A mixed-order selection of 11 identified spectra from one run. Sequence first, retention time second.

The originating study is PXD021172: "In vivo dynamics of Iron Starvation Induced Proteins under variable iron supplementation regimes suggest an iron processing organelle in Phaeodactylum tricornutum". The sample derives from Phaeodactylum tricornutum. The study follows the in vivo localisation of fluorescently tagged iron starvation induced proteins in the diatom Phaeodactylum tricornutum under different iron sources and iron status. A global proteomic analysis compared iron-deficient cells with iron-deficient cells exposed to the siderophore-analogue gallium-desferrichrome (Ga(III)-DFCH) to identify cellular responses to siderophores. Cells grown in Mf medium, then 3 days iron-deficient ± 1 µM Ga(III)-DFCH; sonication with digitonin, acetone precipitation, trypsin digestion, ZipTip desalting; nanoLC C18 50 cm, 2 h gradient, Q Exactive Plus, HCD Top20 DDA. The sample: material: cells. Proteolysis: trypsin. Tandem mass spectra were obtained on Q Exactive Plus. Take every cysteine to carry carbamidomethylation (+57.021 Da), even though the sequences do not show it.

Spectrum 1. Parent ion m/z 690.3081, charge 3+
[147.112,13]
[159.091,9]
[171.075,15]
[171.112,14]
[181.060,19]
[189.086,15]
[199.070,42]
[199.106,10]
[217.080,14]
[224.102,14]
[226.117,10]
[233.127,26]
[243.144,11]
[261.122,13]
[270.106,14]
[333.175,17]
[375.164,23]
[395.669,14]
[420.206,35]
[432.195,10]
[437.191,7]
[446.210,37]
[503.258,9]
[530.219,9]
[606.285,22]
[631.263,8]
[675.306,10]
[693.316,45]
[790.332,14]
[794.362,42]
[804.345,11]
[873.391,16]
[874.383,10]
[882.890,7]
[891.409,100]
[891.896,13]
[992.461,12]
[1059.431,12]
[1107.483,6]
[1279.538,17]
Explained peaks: 147.112: y1, 333.175: y3, 420.206: y4, 606.285: y5, 693.316: y6, 794.362: y7, 891.409: y8, 446.210: y8++, 992.461: y9, 1107.483: y10, 1279.538: y12, 217.080: b2, 675.306: y6-H2O, 874.383: y8-NH3, 631.263: y12-H2O++, 882.890: y16-NH3++, 199.070: b2-H2O, 270.106: b3-H2O, 530.219: b5-H2O, 1059.431: b10-H2O, 189.086: a2, 171.112: int. TP-CO, 199.106: int. TP, 233.127: int. PY-CO, 243.144: int. NK, 261.122: int. PY, 375.164: int. PYN, 503.258: int. PYNK, 159.091: Imm-W
Interpretation: ESAPYNKGDDTPTSWSGEK - 0.99
Retention time: 26.8 min

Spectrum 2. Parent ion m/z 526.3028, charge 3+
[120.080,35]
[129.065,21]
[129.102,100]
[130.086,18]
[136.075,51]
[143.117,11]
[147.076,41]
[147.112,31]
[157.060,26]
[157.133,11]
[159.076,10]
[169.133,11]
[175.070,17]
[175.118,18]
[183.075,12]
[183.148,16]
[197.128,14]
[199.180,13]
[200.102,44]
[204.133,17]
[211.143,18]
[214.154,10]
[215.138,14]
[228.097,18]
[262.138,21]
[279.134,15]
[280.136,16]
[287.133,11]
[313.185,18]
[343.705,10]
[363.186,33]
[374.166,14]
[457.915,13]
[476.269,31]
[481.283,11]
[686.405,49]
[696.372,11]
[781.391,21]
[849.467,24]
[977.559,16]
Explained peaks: 147.112: y1, 262.138: y2, 363.186: y3, 476.269: y4, 686.405: y6, 343.705: y6++, 849.467: y7, 977.559: y8, 175.070: b2, 374.166: b4, 129.102: y1-H2O, 130.086: y1-NH3, 157.060: b2-H2O, 228.097: b3-H2O, 147.076: a2, 159.076: int. SA, 183.148: int. PI-CO, 197.128: int. IT-H2O, 200.102: int. AQ, 211.143: int. PI, 215.138: int. IT, 287.133: int. SAQ, 313.185: int. AQI, 136.075: Imm-Y
Interpretation: SSAQIIKYPIITDK - 0.99
Retention time: 40.8 min

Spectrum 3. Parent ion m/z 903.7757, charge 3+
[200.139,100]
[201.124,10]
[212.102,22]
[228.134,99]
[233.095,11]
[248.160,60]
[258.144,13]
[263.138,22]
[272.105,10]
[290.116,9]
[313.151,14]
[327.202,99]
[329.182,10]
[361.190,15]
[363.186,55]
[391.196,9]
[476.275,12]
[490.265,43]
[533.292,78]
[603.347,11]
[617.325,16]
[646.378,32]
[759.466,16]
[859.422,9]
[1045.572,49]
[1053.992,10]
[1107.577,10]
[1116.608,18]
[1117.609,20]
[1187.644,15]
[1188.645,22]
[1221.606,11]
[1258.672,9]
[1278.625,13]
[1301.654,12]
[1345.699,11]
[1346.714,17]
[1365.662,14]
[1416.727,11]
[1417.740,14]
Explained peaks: 248.160: y2, 363.186: y3, 476.275: y4, 533.292: y5, 646.378: y6, 759.466: y7, 1107.577: y10, 1221.606: y12, 1278.625: y13, 1365.662: y14, 1053.992: y23++, 228.134: b2, 327.202: b3, 490.265: b4, 603.347: b5, 258.144: y5-H2O++, 200.139: a2, 212.102: int. PN, 263.138: int. VY, 313.151: int. PNT
Interpretation: NIVYLPNTGGGNGSSGGGSNM(+15.99)LLGIDTK - 0.99
Further peaks fit a co-eluting peptide: MTGVASAAAPLANGFDIAK, 2+, precursor 902.97. Ions: 233.095: b2, 290.116: b3, 1045.572: y10, 1116.608: y11, 1187.644: y12, 1258.672: y13, 1345.699: y14
Retention time: 58.7 min

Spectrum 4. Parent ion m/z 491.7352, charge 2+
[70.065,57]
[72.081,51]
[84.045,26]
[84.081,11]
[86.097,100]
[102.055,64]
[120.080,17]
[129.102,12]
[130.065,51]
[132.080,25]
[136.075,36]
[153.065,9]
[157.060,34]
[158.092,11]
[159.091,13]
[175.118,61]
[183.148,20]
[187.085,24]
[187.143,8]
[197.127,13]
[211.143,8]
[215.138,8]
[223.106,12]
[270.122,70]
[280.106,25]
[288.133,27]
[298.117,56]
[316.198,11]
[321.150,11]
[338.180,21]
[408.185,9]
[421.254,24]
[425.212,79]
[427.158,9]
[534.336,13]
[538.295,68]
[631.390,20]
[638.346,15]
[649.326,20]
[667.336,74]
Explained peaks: 175.118: y1, 338.180: y2, 425.212: y3, 538.295: y4, 667.336: y5, 158.092: y1-NH3, 321.150: y2-NH3, 408.185: y3-NH3, 649.326: y5-H2O, 298.117: b2-H2O, 427.158: b3-H2O, 102.055: a1, 288.133: a2, 84.045: Imm-E-H2O, 86.097: Imm-L/I, 136.075: Imm-Y, 159.091: Imm-W
Interpretation: EWELSYR - 0.99
Retention time: 43.1 min

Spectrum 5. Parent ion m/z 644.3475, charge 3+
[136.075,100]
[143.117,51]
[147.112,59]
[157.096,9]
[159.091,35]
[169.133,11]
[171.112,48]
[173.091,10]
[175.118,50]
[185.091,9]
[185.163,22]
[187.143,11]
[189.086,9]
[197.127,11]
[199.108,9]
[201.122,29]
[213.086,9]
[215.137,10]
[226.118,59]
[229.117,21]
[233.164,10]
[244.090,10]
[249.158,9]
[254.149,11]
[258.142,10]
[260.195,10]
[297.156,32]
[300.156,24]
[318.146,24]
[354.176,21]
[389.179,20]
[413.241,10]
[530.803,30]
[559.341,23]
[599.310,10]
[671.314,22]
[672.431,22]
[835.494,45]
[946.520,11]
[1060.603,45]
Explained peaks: 147.112: y1, 260.195: y2, 187.143: y3++, 559.341: y5, 672.431: y6, 835.494: y7, 1060.603: y9, 530.803: y9++, 171.112: b2, 318.146: b3, 671.314: b7, 946.520: y8-NH3, 254.149: b3-CH4SO, 143.117: a2, 157.096: int. GV, 199.108: int. TP, 201.122: int. VT, 226.118: int. PQ, 258.142: int. GVT, 297.156: int. PAQ, 300.156: int. LGE, 354.176: int. PAQG, 389.179: int. PQY, 136.075: Imm-Y
Interpretation: GLM(+15.99)PAQGVTPQYLGELIK - 0.99
Retention time: 64.1 min

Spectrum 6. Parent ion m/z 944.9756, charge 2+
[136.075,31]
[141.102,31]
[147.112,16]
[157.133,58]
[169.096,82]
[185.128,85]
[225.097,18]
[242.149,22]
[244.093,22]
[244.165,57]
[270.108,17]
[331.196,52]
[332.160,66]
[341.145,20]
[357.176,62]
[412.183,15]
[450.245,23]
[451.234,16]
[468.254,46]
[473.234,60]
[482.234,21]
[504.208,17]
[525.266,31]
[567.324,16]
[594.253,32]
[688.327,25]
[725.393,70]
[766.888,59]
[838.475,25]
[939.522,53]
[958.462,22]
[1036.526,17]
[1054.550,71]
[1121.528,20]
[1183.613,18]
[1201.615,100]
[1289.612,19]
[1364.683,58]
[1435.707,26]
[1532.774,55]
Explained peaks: 147.112: y1, 244.165: y2, 331.196: y3, 468.254: y4, 567.324: y5, 725.393: y7, 838.475: y8, 939.522: y9, 1054.550: y10, 1201.615: y11, 1364.683: y12, 1435.707: y13, 1532.774: y14, 766.888: y14++, 185.128: b2, 242.149: b3, 357.176: b4, 525.266: b6, 688.327: b7, 450.245: y4-H2O, 1183.613: y11-H2O, 157.133: a2, 141.102: int. PA-CO, 169.096: int. PA, 225.097: int. HS, 244.093: int. AGD, 270.108: int. GDP, 332.160: int. PAY, 341.145: int. AGDP, 594.253: int. PAYFD, 136.075: Imm-Y
Interpretation: LAGDPAYFDTLGTVHSPK - 0.99
Retention time: 46.9 min

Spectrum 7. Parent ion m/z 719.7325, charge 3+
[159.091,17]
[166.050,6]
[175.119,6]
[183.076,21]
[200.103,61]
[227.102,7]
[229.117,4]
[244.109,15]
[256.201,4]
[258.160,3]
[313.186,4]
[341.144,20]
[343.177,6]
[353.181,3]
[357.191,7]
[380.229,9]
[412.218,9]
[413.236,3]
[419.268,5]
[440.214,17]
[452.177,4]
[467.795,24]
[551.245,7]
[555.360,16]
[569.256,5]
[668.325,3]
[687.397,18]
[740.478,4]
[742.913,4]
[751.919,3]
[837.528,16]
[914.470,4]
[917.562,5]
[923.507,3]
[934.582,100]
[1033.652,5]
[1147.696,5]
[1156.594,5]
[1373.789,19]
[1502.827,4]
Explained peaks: 175.119: y1, 555.360: y5, 740.478: y7, 837.528: y8, 419.268: y8++, 934.582: y9, 467.795: y9++, 1033.652: y10, 1147.696: y11, 1373.789: y13, 687.397: y13++, 1502.827: y14, 751.919: y14++, 200.103: b2, 313.186: b3, 917.562: y9-NH3, 742.913: y14-H2O++, 183.076: b2-NH3, 353.181: b4-NH3, 227.102: int. EP, 229.117: int. VE, 244.109: int. GW, 341.144: int. PEN, 343.177: int. GWV, 357.191: int. IGW, 380.229: int. PPGK, 440.214: int. PENV, 159.091: Imm-W
Interpretation: AQIGWVEPENVPPGKPGLLR - 0.99
Retention time: 50.4 min

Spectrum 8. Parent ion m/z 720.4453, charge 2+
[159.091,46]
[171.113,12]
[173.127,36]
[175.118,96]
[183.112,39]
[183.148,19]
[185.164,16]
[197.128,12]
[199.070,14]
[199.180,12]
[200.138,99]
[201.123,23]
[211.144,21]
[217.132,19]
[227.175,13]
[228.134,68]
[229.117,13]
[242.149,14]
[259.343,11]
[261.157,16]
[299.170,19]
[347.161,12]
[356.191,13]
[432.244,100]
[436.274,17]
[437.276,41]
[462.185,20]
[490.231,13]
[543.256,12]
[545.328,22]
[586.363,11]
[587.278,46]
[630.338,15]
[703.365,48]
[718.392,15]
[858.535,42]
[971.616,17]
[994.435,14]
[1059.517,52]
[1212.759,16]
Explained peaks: 432.244: y4, 545.328: y5, 858.535: y8, 971.616: y9, 1212.759: y12, 228.134: b2, 299.170: b3, 356.191: b4, 200.138: a2, 242.149: int. LAG
Interpretation: NLAGLISLILPTSK - 0.99
Retention time: 87.8 min

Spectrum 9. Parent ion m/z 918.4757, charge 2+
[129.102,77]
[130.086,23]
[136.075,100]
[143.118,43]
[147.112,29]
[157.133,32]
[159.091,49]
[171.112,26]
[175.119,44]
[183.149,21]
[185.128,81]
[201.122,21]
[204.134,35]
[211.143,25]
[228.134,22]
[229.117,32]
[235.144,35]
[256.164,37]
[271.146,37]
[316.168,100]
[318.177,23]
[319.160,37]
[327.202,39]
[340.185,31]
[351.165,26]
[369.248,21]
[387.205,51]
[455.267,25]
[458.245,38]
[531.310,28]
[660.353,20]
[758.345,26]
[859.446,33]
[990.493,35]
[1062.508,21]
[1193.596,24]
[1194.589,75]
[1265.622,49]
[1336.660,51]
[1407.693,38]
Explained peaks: 147.112: y1, 204.134: y2, 319.160: y3, 531.310: y5, 660.353: y6, 859.446: y8, 990.493: y9, 1194.589: y11, 1265.622: y12, 1336.660: y13, 1407.693: y14, 185.128: b2, 316.168: b3, 129.102: y1-H2O, 130.086: y1-NH3, 157.133: a2, 256.164: int. LAA, 327.202: int. LAAA, 387.205: int. AMLA
Interpretation: LAMLAAAGFMAQELVDGK - 0.99
Retention time: 84.2 min

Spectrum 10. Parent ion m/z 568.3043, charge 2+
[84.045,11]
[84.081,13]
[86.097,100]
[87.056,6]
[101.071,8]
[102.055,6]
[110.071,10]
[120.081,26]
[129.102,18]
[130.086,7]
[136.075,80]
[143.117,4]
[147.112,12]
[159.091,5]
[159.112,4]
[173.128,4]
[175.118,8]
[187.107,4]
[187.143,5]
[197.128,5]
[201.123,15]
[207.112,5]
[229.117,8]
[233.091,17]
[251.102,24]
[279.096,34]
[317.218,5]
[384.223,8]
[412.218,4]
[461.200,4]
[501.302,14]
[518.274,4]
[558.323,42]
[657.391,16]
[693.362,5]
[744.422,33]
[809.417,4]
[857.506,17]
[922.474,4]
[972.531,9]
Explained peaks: 147.112: y1, 317.218: y3, 501.302: y5, 558.323: y6, 657.391: y7, 744.422: y8, 857.506: y9, 972.531: y10, 279.096: b2, 129.102: y1-H2O, 130.086: y1-NH3, 461.200: b4-H2O, 251.102: a2, 159.112: int. SV-CO, 173.128: int. LS-CO, 187.107: int. SV, 201.123: int. LS, 229.117: int. DL, 84.081: Imm-K-NH3, 86.097: Imm-L/I, 136.075: Imm-Y
Interpretation: YDLSVGPSGLK - 0.99
Retention time: 43.6 min

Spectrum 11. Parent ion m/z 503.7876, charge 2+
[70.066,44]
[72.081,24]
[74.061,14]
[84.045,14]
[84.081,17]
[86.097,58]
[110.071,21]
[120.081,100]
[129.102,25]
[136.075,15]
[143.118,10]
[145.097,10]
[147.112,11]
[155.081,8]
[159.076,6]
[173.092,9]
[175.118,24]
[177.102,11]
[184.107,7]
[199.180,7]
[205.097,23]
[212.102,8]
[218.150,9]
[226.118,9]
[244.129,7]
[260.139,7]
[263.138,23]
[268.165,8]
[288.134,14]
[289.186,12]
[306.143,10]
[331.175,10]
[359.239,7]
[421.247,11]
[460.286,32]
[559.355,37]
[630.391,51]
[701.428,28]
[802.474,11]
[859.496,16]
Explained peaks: 175.118: y1, 359.239: y3, 460.286: y4, 559.355: y5, 630.391: y6, 701.428: y7, 802.474: y8, 859.496: y9, 205.097: b2, 306.143: b3, 421.247: y9-H2O++, 288.134: b3-H2O, 177.102: a2, 145.097: int. TA-CO, 155.081: int. TA-H2O, 159.076: int. GT, 173.092: int. TA, 226.118: int. TAA-H2O, 244.129: int. TAA, 72.081: Imm-V, 74.061: Imm-T, 86.097: Imm-L/I, 120.081: Imm-F
Interpretation: FGTAAVTLAR - 0.99
Retention time: 34.6 min